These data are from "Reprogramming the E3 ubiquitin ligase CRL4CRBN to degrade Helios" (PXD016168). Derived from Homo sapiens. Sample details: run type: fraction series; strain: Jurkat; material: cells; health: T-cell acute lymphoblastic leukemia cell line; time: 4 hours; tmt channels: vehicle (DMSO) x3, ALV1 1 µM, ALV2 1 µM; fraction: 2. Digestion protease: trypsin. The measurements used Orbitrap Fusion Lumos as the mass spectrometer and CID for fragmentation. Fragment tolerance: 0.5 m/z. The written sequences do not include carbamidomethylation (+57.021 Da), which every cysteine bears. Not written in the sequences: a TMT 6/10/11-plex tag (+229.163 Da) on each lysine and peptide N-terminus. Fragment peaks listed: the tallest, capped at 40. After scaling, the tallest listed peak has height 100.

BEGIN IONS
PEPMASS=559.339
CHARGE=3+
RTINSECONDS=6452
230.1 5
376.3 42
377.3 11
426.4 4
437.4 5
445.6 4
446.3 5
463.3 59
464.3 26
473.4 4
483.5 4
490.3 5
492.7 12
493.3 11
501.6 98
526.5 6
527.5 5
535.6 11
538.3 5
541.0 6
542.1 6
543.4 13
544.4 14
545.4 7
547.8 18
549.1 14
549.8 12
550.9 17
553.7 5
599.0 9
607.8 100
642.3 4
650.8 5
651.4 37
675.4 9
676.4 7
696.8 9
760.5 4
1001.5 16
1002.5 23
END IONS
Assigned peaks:
376.3 → y1
377.3 → y1 M+1
437.4 → b6++
446.3 → y2-NH3
463.3 → y2
501.6 → b7++
543.4 → b3
544.4 → y3-H2O
549.1 → b8-H2O++
607.8 → b9++
675.4 → y4
1001.5 → b7
Candidate: LSLTDNQIVSK
Conf.: 90%
Modifications: only the fixed ones
Molecular formula: C68[13C]8H132N16[15N]2O23
Calculated mass: 1674.9922 Da
Bond coverage: 5 of 10
Protein: Lysine-specific demethylase 3A (KDM3A, Q9Y4C1)
Protein's organism: Homo sapiens
Neutral mass: 1674.995 Da